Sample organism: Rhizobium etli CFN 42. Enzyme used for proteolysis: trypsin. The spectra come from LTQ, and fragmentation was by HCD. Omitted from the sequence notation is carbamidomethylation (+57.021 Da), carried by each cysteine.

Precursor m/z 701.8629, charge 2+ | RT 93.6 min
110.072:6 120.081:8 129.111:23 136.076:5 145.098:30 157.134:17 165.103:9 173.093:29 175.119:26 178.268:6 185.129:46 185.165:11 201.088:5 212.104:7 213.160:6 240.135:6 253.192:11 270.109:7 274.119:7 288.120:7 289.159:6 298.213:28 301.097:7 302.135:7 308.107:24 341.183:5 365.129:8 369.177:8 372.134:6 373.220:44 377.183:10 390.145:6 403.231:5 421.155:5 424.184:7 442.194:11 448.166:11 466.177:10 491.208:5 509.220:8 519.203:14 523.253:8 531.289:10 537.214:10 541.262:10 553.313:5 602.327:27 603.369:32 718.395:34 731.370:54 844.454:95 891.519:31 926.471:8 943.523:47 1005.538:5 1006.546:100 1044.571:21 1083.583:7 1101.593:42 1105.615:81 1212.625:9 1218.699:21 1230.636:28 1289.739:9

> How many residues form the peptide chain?
13 amino acid residues.

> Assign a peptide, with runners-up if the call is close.
TAEGTVIEAQLDR
Match confidence: near certain, 99%

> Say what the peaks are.
a2	145.098
b2	173.093
y1	175.119
internal EGT-H2O	270.109
internal EGT	288.120
b3	302.135
y3	403.231
b5-H2O	442.194
y4	531.289
b6-H2O	541.262
y5	602.327
y6	731.370
y7	844.454
y8	943.523
y9	1044.571
y10-H2O	1083.583
y10	1101.593
y11-H2O	1212.625
y11	1230.636

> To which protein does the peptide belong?
Translation initiation factor IF-2 (infB, Q2KDZ5), residues 589 to 601.

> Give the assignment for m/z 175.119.
The peak at m/z 175.119 is y1: the last residue (R), charge 1+.